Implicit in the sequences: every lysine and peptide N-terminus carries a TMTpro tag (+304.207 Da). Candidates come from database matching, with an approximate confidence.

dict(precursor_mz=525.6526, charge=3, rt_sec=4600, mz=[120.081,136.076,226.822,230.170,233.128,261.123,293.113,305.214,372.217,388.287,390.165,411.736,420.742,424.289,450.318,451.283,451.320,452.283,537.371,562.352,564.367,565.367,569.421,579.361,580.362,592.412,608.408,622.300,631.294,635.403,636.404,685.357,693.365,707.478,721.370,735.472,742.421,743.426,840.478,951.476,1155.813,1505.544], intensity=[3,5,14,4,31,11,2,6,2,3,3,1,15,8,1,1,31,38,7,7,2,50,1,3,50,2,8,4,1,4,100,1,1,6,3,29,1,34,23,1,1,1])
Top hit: FIAVPYEK, very high
Modified residues: only the fixed ones | Formula: C64[13C]14H121N11[15N]4O18 | Precursor error: -0.3 ppm | Intensity explained: 90% | Bond coverage: 7 of 7 | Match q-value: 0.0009 | Taxon: Bdellovibrio bacteriovorus | Neutral mass: 1573.936 Da
Fragment matches: {"120.081": "Imm-F", "136.076": "Imm-Y", "233.128": "int. PY-CO", "261.123": "int. PY", "293.113": "int. YE", "305.214": "whole tag", "372.217": "y3²⁺", "390.165": "int. PYE", "411.736": "y4-H2O²⁺", "420.742": "y4²⁺", "424.289": "a1", "451.320": "y1", "452.283": "b1", "537.371": "a2", "562.352": "y2-H2O", "565.367": "b2", "580.362": "y2", "608.408": "a3", "636.404": "b3", "707.478": "a4", "735.472": "b4", "743.426": "y3", "840.478": "y4"}

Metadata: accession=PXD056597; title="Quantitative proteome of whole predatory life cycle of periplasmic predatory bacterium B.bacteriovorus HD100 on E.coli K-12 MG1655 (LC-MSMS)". Sampled organism(s): Bdellovibrio bacteriovorus HD100. Sample conditions: strain: HD100 and K-12 MG1655; material: cell pellet; genotype: wild type; medium: Ca/HEPES buffer. The proteins had been digested by trypsin. Instrument of acquisition: Orbitrap Fusion Lumos.